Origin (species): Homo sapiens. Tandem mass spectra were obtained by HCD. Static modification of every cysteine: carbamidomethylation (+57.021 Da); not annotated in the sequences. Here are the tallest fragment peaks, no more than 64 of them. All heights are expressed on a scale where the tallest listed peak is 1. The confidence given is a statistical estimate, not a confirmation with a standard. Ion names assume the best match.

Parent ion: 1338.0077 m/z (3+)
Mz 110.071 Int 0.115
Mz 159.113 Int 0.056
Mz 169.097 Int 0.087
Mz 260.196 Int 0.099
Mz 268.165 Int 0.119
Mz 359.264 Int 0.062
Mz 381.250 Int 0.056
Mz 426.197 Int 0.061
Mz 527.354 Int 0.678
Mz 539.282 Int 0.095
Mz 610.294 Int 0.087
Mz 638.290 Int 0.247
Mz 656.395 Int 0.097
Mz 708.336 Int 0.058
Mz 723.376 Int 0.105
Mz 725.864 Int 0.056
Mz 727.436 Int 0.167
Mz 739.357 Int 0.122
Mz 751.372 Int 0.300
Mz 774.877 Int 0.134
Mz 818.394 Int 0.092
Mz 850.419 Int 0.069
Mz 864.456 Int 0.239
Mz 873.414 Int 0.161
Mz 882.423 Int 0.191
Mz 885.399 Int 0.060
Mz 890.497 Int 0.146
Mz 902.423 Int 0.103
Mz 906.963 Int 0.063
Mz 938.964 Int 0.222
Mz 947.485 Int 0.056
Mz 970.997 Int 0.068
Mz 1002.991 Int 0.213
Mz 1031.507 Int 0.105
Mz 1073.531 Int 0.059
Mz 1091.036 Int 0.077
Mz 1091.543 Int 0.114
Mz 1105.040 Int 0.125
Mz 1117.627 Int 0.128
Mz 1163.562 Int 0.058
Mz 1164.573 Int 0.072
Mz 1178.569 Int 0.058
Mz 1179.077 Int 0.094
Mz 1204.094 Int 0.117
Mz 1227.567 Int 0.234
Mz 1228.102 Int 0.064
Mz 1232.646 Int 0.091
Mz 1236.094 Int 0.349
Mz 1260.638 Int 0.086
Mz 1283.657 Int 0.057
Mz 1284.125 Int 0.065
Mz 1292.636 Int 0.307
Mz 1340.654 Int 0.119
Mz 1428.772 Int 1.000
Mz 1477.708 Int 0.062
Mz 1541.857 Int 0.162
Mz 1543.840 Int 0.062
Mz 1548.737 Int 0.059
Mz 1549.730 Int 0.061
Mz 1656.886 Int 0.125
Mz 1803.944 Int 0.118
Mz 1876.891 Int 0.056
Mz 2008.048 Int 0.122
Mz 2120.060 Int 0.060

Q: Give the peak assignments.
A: 260.196 -> y_2, 359.264 -> y_3, 527.354 -> y_5, 656.395 -> y_6, 727.436 -> y_7, 890.497 -> y_8, 1117.627 -> y_10, 1232.646 -> y_11, 1428.772 -> y_13, 1541.857 -> y_14, 1656.886 -> y_15, 1803.944 -> y_16, 2008.048 -> y_18, 638.290 -> b_7, 751.372 -> b_8, 864.456 -> b_9, 1227.567 -> b_12, 1340.654 -> b_13, 1477.708 -> b_14, 739.357 -> b_14++, 1548.737 -> b_15, 774.877 -> b_15++, 818.394 -> b_16++, 882.423 -> b_17++, 938.964 -> b_18++, 1002.991 -> b_19++, 1031.507 -> b_20++, 1105.040 -> b_21++, 1178.569 -> b_22++, 1236.094 -> b_23++, 1292.636 -> b_24++, 169.097 -> b_2-H2O, 947.485 -> b_10-H2O, 1163.562 -> b_12-CH4SO, 873.414 -> b_17-H2O++, 1284.125 -> b_24-NH3++, 159.113 -> a_2, 610.294 -> a_7, 723.376 -> a_8, 268.165 -> internal PAV, 381.250 -> internal PAVL, 426.197 -> internal PVDN, 539.282 -> internal PVDNL, 110.071 -> imm(H), 1164.573 -> b_12-CH4SO isotope, 1179.077 -> b_22++ isotope, 1549.730 -> b_15 isotope

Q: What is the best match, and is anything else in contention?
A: SVAGADHIITM[Oxidation]DLHASQIQGFFDIPVDNLYAEPAVLK - 0.99

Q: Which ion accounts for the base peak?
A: Assignment for m/z 1428.772: y_13, i.e. the last 13 residues (PVDNLYAEPAVLK), charge 1+.

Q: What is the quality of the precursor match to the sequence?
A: The calculated m/z comes out at 1338.0102, for an error of -1.9 ppm.

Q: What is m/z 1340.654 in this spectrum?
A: The peak at m/z 1340.654 comes from b_13, that is, the first 13 residues (SVAGADHIITMDL), charge 1+.

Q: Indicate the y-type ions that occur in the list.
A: y2, y3, y5, y6, y7, y8, y10, y11, y13, y14, y15, y16 and y18.